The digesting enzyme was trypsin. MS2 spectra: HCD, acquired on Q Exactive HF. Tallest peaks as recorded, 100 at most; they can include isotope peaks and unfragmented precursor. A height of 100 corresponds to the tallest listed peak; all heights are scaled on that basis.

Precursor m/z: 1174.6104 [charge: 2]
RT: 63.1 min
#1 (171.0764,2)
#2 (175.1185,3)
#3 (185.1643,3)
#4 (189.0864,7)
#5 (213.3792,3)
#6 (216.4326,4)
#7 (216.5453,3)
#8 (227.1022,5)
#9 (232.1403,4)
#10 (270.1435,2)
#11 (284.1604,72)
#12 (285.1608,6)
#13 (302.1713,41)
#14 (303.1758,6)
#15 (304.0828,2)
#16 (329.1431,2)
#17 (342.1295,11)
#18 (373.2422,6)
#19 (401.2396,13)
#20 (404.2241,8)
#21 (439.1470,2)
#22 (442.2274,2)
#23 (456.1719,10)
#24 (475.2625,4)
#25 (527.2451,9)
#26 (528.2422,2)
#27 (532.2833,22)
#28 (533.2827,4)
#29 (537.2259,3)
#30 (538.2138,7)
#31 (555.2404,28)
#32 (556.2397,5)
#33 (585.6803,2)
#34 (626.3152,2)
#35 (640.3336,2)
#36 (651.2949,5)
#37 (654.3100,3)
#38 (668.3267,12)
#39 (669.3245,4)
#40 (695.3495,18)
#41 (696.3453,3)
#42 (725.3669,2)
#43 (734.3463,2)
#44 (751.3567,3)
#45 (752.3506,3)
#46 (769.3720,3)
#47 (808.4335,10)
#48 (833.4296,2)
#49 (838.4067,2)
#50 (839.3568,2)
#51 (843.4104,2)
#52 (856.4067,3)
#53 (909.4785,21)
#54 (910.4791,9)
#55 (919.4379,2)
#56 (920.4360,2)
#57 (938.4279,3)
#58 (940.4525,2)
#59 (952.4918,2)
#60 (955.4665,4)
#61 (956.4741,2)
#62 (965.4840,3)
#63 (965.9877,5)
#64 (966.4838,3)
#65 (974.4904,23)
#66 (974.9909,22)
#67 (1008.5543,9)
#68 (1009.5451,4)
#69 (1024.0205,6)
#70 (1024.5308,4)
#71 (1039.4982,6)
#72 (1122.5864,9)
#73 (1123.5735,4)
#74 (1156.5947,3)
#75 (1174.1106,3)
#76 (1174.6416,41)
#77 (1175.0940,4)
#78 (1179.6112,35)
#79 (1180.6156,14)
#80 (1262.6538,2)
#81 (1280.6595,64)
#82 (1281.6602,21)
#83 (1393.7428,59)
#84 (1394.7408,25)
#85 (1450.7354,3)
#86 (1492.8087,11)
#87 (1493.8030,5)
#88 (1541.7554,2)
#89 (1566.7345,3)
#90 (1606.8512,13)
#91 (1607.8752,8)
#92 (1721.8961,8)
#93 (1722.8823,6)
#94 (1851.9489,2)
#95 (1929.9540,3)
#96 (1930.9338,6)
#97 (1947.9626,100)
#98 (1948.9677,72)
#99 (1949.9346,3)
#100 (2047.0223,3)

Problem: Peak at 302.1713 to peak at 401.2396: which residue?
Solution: A residue mass of 99.0684, that of valine (V), matches the observed gap of 99.0683.

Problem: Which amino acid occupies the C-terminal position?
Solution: R (arginine).

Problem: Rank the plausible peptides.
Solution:
* STIVPEDNVITGNVTLYGATAGR (very strong)

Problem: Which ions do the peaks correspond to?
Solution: b2-H2O = 171.0764, y1 = 175.1185, b2 = 189.0864, PE internal = 227.1022, y2 = 232.1403, b3-H2O = 284.1604, b3-H2O iso1 = 285.1608, b3 = 302.1713, b3 iso1 = 303.1758, DNV internal = 329.1431, PED internal = 342.1295, a4 = 373.2422, b4 = 401.2396, y4 = 404.2241, DNVI internal = 442.2274, PEDN internal = 456.1719, y5 = 475.2625, y6 = 532.2833, y6 iso1 = 533.2827, PEDNV internal = 555.2404, PEDNV internal iso1 = 556.2397, PEDNVI internal = 668.3267, PEDNVI internal iso1 = 669.3245, y7 = 695.3495, y8 = 808.4335, b8 = 856.4067, y9 = 909.4785, y9 iso1 = 910.4791, b9 = 955.4665, b9 iso1 = 956.4741, y19-H2O++ = 965.4840, y19-NH3++ = 965.9877, y19-NH3++ iso1 = 966.4838, y19++ = 974.4904, y19++ iso1 = 974.9909, y10 = 1008.5543, y20++ = 1024.0205, y20++ iso1 = 1024.5308, y11 = 1122.5864, y12 = 1179.6112, y12 iso1 = 1180.6156, y13-H2O = 1262.6538, y13 = 1280.6595, y13 iso1 = 1281.6602, y14 = 1393.7428, y14 iso1 = 1394.7408, y15 = 1492.8087, y15 iso1 = 1493.8030, y16 = 1606.8512, y17 = 1721.8961, y19-H2O = 1929.9540, y19-NH3 = 1930.9338, y19 = 1947.9626, y19 iso1 = 1948.9677, y20 = 2047.0223

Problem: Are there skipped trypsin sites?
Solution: None were missed.

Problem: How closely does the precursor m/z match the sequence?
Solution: The deviation from the calculated m/z of 1174.6083 is +1.8 ppm.

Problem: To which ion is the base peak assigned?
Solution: m/z 1947.9626 corresponds to y19, i.e. the last 19 residues (PEDNVITGNVTLYGATAGR), charge 1+.